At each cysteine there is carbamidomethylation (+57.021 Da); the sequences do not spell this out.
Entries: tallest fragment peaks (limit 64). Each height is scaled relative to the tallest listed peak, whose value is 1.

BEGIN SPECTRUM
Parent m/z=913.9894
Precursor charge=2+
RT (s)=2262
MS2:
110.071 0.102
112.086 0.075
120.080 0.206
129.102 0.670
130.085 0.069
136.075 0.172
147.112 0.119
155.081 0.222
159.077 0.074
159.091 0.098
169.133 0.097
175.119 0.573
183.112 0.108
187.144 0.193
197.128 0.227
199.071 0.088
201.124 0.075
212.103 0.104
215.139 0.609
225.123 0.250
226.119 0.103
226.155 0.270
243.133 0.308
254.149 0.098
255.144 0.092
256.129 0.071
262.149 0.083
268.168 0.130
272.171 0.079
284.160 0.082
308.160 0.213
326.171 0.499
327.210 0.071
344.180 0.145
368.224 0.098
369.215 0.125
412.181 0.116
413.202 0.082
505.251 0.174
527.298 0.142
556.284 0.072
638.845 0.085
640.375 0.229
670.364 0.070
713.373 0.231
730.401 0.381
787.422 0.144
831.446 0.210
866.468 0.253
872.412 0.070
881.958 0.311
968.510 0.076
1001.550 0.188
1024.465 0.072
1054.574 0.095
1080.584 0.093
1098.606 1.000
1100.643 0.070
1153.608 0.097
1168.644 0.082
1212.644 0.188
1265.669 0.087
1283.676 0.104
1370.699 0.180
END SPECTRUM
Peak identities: 175.119 = y1, 262.149 = y2, 505.251 = y4, 730.401 = y6, 831.446 = y7, 1001.550 = y9, 1098.606 = y10, 1212.644 = y11, 1283.676 = y12, 1370.699 = y13, 243.133 = b2, 344.180 = b3, 713.373 = y6-NH3, 1080.584 = y10-H2O, 1265.669 = y12-H2O, 225.123 = b2-H2O, 326.171 = b3-H2O, 215.139 = a2, 155.081 = int(PG), 159.077 = int(SA), 183.112 = int(LS-H2O), 201.124 = int(LS), 212.103 = int(NP), 226.155 = int(PK), 369.215 = int(PGIT), 556.284 = int(PKGWS), 112.086 = Imm-R-NH3, 159.091 = Imm-W
Leading candidate: ELTLSANPGITPKGWSR (confidence 99%)
Formula: C81H131N23O25
Share of listed intensity explained: 57%
Cleavages seen: 12 of 16
Precursor neutral mass: 1825.964 Da

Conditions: The sample: run type: standard. Fragmentation: HCD. Material: synthetic peptides.